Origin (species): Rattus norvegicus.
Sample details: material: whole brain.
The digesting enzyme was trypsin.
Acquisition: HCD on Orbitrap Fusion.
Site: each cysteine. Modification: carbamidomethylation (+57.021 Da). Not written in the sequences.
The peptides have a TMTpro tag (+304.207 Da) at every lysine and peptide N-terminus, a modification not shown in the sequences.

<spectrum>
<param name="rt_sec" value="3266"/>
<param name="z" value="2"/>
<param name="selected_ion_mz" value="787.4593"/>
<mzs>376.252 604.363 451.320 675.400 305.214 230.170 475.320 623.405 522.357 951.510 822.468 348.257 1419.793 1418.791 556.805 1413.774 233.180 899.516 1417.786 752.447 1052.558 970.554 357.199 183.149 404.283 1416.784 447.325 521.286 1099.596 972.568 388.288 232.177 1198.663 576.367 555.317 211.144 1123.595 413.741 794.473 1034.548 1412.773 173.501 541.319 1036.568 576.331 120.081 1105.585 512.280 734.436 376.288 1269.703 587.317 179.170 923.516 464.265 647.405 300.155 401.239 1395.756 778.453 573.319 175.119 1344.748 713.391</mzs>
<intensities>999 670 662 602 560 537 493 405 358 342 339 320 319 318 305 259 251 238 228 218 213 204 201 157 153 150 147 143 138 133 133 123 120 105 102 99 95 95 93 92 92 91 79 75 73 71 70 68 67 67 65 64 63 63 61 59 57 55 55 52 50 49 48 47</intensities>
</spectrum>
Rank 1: AVEAFETAK
Posterior probability: 0.99
Other possibilities: -
Modifications: only the fixed ones; Chemical formula: C59[13C]14H118N12[15N]4O21; Theoretical neutral mass: 1572.9009 Da; Bonds covered: 8 of 8; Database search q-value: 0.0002
Assignments: y1 at 451.320, y2 at 522.357, y3 at 623.405, y4 at 752.447, y5 at 899.516, y6 at 970.554, y7 at 1099.596, y8 at 1198.663, b1 at 376.252, b2 at 475.320, b3 at 604.363, b4 at 675.400, b5 at 822.468, b6 at 951.510, b7 at 1052.558, b8 at 1123.595, y4-H2O at 734.436, b7-H2O at 1034.548, b8-H2O at 1105.585, a1 at 348.257, a2 at 447.325, a3 at 576.367, a4 at 647.405, a5 at 794.473, a6 at 923.516, precursor-H2O^2 at 778.453, int(VEA) at 300.155, immonium F at 120.081, cleaved tag at 305.214